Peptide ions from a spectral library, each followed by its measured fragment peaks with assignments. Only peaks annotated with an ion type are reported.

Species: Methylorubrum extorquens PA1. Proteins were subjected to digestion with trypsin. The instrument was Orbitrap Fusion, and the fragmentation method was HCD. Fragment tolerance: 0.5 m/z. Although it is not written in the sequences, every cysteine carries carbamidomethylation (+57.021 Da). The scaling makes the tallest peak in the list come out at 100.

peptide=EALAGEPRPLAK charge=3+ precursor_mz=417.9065
x = 129.23 h = 33 assignment = y1-H2O
x = 147.26 h = 33 assignment = y1
x = 166.15 h = 9 assignment = y3++
x = 173.07 h = 15 assignment = a2
x = 183.06 h = 25 assignment = b2-H2O
x = 218.16 h = 8 assignment = y2
x = 341.26 h = 76 assignment = y6++
x = 434.36 h = 57 assignment = y8++
x = 469.98 h = 100 assignment = y9++
x = 526.70 h = 10 assignment = y10++
x = 584.48 h = 5 assignment = y5
x = 681.50 h = 63 assignment = y6
x = 682.54 h = 22 assignment = y6 13C
x = 810.57 h = 7 assignment = y7
x = 811.63 h = 5 assignment = y7 13C
x = 867.64 h = 15 assignment = y8
x = 868.52 h = 4 assignment = y8 13C
x = 938.68 h = 10 assignment = y9
x = 939.57 h = 5 assignment = y9 13C
Estimated confidence: 0.99

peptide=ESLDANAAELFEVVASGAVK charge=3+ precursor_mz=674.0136
x = 120.13 h = 46 assignment = imm(F)
x = 147.20 h = 17 assignment = y1
x = 374.29 h = 19 assignment = y4
x = 461.20 h = 29 assignment = y5
x = 462.23 h = 12 assignment = y5 13C
x = 498.22 h = 17 assignment = b5-H2O
x = 532.37 h = 67 assignment = y6
x = 533.40 h = 20 assignment = y6 13C
x = 581.59 h = 14 assignment = b11++
x = 631.46 h = 62 assignment = y7
x = 632.41 h = 17 assignment = y7 13C
x = 645.94 h = 6 assignment = b12++
x = 667.85 h = 100 assignment = precursor-H2O+++
x = 684.39 h = 12 assignment = b7-NH3
x = 696.09 h = 7 assignment = y14++
x = 701.31 h = 6 assignment = b7
x = 730.56 h = 25 assignment = y8
x = 731.46 h = 15 assignment = y8 13C
x = 788.43 h = 5 assignment = y16++
x = 859.54 h = 40 assignment = y9
x = 860.55 h = 15 assignment = y9 13C
x = 883.45 h = 8 assignment = b9-H2O
x = 901.39 h = 6 assignment = b9
x = 902.46 h = 10 assignment = y18++
x = 1006.67 h = 14 assignment = y10
x = 1007.60 h = 8 assignment = y10 13C
x = 1014.67 h = 10 assignment = b10
x = 1290.79 h = 11 assignment = b12
Estimated confidence: 0.99

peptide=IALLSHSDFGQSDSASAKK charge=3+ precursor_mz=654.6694
x = 120.20 h = 32 assignment = imm(F)
x = 157.06 h = 34 assignment = a2
x = 185.12 h = 35 assignment = b2
x = 275.15 h = 8 assignment = y2
x = 298.21 h = 12 assignment = b3
x = 419.40 h = 10 assignment = b8++
x = 433.13 h = 14 assignment = y4
x = 504.37 h = 8 assignment = y5
x = 563.40 h = 14 assignment = y11++
x = 591.41 h = 9 assignment = y6
x = 664.59 h = 10 assignment = y13++
x = 686.43 h = 9 assignment = b13++
x = 706.46 h = 16 assignment = y7
x = 732.79 h = 15 assignment = y14++
x = 776.42 h = 31 assignment = y15++
x = 793.46 h = 32 assignment = y8
x = 794.34 h = 12 assignment = y8 13C
x = 889.66 h = 100 assignment = y17++
x = 925.24 h = 45 assignment = y18++
x = 1041.67 h = 21 assignment = b10
x = 1327.76 h = 9 assignment = y13
Estimated confidence: 0.99

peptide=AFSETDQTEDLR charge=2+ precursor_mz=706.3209
x = 120.14 h = 41 assignment = imm(F)
x = 175.05 h = 12 assignment = y1
x = 191.14 h = 100 assignment = a2
x = 219.18 h = 50 assignment = b2
x = 288.09 h = 89 assignment = y2 or b3-H2O
x = 306.11 h = 17 assignment = b3
x = 403.31 h = 13 assignment = y3
x = 417.25 h = 13 assignment = b4-H2O
x = 435.17 h = 6 assignment = b4
x = 532.34 h = 17 assignment = y4
x = 588.38 h = 35 assignment = y10-H2O++
x = 633.31 h = 43 assignment = y5
x = 634.24 h = 12 assignment = y5 13C
x = 697.34 h = 8 assignment = precursor-H2O++
x = 744.42 h = 18 assignment = y6-NH3
x = 761.49 h = 21 assignment = y6
x = 762.53 h = 7 assignment = y6 13C
x = 876.52 h = 52 assignment = y7
x = 877.40 h = 13 assignment = y7 13C
x = 960.46 h = 7 assignment = y8-NH3
x = 977.51 h = 57 assignment = y8
x = 978.52 h = 15 assignment = y8 13C
x = 1088.46 h = 6 assignment = y9-H2O
x = 1106.52 h = 17 assignment = y9
x = 1175.61 h = 4 assignment = y10-H2O
x = 1193.58 h = 48 assignment = y10
x = 1194.60 h = 11 assignment = y10 13C
x = 1323.62 h = 4 assignment = y11-NH3
Estimated confidence: 0.99